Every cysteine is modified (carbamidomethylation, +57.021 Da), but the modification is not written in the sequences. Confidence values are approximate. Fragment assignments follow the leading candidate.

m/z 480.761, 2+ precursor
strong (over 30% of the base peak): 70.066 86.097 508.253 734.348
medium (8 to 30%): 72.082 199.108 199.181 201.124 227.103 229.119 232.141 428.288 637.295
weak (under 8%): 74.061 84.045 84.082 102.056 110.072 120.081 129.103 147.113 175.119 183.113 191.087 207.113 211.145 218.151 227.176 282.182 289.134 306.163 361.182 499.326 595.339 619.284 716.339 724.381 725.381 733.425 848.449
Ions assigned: y1+ = 175.119 | y2+ = 232.141 | y3+ = 361.182 | y4+ = 508.253 | y5+ = 637.295 | y6+ = 734.348 | b2+ = 227.176 | y5-H2O+ = 619.284 | y6-H2O+ = 716.339 | a2+ = 199.181 | PE-CO internal = 199.108 | LP internal = 211.145 | PE internal = 227.103 | immonium P = 70.066 | immonium E-H2O = 84.045 | immonium L/I = 86.097 | immonium E = 102.056 | immonium F = 120.081
Proposed sequence: LLPEFEGR (prob. 0.99)
Modifications: none; Elemental formula: C44H69N11O13; Bond coverage: 6 of 7; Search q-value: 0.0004; Residues whose order the peaks leave open: none

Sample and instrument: Sampled organism(s): Streptomyces rimosus subsp. rimosus. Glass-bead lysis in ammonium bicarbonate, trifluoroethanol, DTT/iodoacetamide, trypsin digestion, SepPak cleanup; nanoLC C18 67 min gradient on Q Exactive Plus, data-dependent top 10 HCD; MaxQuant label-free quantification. Digestion: trypsin. Peaks come from MaxQuant's processed lists, in which most multiply charged fragments are given as 1+.